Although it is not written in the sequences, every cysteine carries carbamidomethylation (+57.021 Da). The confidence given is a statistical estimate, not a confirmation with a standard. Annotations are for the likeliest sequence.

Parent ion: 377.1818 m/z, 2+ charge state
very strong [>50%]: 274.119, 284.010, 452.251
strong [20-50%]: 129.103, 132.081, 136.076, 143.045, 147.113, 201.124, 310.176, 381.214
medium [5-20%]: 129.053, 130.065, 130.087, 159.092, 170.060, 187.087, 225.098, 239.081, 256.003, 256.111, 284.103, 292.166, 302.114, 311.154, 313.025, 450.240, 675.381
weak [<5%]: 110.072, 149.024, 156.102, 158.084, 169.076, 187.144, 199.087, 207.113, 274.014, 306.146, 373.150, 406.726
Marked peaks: 147.113 [y1 +K]; 310.176 [y2 +Y]; 381.214 [y3 +A]; 452.251 [y4 +A]; 302.114 [b2 +DW]; 373.150 [b3 +A]; 129.103 [y1-H2O]; 130.087 [y1-NH3]; 292.166 [y2-H2O]; 311.154 [y5-NH3(2+)]; 284.103 [b2-H2O]; 274.119 [a2]; 306.146 [internal-AAY]; 136.076 [immonium Y]; 159.092 [immonium W]
Ranking:
- DWAAYK 90%
Molecular formula: C36H48N8O10
Matched intensity: 60%
Taxon: Homo sapiens

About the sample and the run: Organism(s): Homo sapiens. Digestion of the proteins employed trypsin. Fragmentation mode: HCD.